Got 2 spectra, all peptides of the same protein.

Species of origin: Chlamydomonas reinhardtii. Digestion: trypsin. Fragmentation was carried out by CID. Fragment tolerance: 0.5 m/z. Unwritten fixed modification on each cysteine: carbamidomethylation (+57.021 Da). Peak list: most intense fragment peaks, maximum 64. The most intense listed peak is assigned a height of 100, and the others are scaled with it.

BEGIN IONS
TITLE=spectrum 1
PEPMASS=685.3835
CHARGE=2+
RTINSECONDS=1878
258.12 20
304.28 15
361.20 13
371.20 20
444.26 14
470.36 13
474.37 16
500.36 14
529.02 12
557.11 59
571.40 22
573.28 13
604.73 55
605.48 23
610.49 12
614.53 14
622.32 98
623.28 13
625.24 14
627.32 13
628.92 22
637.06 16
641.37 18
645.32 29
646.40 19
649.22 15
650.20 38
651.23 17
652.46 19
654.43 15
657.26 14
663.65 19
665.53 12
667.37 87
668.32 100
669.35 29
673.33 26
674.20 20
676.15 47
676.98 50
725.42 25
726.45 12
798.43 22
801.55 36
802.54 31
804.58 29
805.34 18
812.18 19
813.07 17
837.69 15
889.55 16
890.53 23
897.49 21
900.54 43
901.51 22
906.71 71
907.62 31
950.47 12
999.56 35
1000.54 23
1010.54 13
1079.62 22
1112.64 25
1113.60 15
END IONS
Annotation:
y6	645.32
y7	801.55
y8	900.54
y9	999.56
y9²⁺	500.36
y10	1112.64
y10²⁺	557.11
y11²⁺	650.20
b2	258.12
b3	371.20
b4	470.36
b6	725.42
b8	950.47
b9	1079.62
y6-H2O	627.32
b7-H2O	804.58
prec-H2O²⁺	676.15
b6 iso1	726.45
y8 iso1	901.51
y9 iso1	1000.54
y10 iso1	1113.60
Possible peptides: {"AWLVVRPQESGK": "firm, 99%"}

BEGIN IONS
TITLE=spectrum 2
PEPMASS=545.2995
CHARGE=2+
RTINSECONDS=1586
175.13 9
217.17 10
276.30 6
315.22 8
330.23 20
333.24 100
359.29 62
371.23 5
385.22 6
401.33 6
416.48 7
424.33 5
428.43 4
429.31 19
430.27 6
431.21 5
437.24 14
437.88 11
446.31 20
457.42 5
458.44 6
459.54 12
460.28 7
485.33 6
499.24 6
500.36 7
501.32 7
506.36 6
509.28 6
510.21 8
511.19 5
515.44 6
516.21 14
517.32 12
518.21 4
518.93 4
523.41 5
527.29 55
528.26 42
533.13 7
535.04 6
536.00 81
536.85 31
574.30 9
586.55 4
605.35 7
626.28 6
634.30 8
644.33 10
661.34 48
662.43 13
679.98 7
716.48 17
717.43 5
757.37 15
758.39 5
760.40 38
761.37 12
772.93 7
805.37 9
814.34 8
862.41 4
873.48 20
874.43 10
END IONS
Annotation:
y1	175.13
y2	276.30
y3	333.24
y4	446.31
y5	574.30
y6	661.34
y7	760.40
y8	873.48
y8²⁺	437.24
b2	217.17
b3	330.23
b4	429.31
b5	516.21
b6	644.33
b7	757.37
y3-H2O	315.22
b6-H2O	626.28
a4	401.33
prec-H2O²⁺	536.00
b4 iso1	430.27
y6 iso1	662.43
b7 iso1	758.39
y7 iso1	761.37
y8 iso1	874.43
Possible peptides: {"SEIVSQIGTR": "firm, 99%"}

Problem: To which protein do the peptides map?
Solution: superoxide dismutase (MSD3, A8J3M8).

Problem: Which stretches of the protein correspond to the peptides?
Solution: SEIVSQIGTR (97-106), AWLVVRPQESGK (194-205).

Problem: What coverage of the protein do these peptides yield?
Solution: Of the 287 residues in the protein, the peptides cover 22, or 8%.